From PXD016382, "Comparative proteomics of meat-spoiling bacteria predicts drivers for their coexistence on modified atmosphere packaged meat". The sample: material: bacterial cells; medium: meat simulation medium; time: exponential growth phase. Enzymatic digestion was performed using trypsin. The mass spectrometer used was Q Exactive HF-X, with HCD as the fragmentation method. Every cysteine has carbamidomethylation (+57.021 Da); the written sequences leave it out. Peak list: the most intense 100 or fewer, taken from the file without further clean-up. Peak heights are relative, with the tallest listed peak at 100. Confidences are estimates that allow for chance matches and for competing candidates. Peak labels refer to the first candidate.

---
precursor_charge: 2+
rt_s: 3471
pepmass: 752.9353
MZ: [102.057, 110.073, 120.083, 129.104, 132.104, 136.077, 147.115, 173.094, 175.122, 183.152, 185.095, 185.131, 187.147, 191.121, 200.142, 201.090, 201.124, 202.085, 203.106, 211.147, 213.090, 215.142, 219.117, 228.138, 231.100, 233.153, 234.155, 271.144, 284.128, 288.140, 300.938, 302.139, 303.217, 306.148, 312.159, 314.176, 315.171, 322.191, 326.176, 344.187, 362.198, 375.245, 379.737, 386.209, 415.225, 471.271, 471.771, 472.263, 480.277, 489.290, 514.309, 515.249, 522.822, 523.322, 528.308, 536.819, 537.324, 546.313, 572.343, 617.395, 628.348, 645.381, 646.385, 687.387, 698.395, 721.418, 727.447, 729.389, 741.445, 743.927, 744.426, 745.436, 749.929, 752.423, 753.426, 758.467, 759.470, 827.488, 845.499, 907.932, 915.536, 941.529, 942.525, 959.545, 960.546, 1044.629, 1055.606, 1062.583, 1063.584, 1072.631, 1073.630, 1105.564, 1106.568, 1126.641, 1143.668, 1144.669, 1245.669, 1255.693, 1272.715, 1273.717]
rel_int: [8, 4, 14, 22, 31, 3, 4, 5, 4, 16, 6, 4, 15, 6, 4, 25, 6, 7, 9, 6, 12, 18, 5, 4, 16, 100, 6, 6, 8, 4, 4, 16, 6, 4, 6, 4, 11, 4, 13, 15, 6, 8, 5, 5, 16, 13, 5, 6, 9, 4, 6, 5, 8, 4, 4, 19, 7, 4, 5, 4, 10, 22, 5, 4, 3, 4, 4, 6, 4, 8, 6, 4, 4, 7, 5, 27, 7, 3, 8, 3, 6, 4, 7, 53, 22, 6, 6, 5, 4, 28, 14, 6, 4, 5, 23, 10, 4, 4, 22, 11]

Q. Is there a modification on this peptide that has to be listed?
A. No, there is none to report.

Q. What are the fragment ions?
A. 132.104 -> y1 +I, 233.153 -> y2 +T, 362.198 -> y3 +E, 375.245 -> b3 +KFV, 489.290 -> b4 +N, 546.313 -> b5 +G, 645.381 -> b6 +V, 758.467 -> b7 +I, 379.737 -> b7 2+, 845.499 -> b8 +S, 959.545 -> b9 +N, 480.277 -> b9 2+, 1072.631 -> b10 +I, 536.819 -> b10 2+, 1143.668 -> b11 +A, 572.343 -> b11 2+, 1272.715 -> b12 +E, 687.387 -> b13 2+ +T, 215.142 -> y2-H2O, 344.187 -> y3-H2O, 415.225 -> y4-H2O, 528.308 -> y5-H2O, 729.389 -> y7-H2O, 942.525 -> y9-NH3, 472.263 -> b4-NH3, 628.348 -> b6-NH3, 741.445 -> b7-NH3, 827.488 -> b8-H2O, 941.529 -> b9-H2O, 1055.606 -> b10-NH3, 1126.641 -> b11-NH3, 1255.693 -> b12-NH3, 1044.629 -> a10, 743.927 -> parent-H2O 2+, 173.094 -> AE-CO internal, 185.131 -> IA internal, 200.142 -> NI-CO internal, 201.090 -> AE internal, 201.124 -> IS internal, 202.085 -> SN internal, 203.106 -> ET-CO internal, 213.090 -> ET-H2O internal, 228.138 -> NI internal, 231.100 -> ET internal, 271.144 -> VNG internal, 284.128 -> AET-H2O internal, 302.139 -> AET internal, 314.176 -> IAE internal, 315.171 -> ISN internal, 386.209 -> SNIA internal, 102.057 -> Imm-E, 120.083 -> Imm-F, 234.155 -> y2 iso1, 537.324 -> b10 2+ iso1, 646.385 -> b6 iso1, 744.426 -> parent-H2O 2+ iso1, 759.470 -> b7 iso1, 960.546 -> b9 iso1, 1073.630 -> b10 iso1, 1144.669 -> b11 iso1, 1273.717 -> b12 iso1

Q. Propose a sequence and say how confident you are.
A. KFVNGVISNIAETI (0.99)

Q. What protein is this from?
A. Transcription antitermination protein NusB (nusB, A0A1D2K6T1, Brochothrix thermosphacta), residues 114 to 127.

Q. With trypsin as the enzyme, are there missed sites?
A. 1: after K1.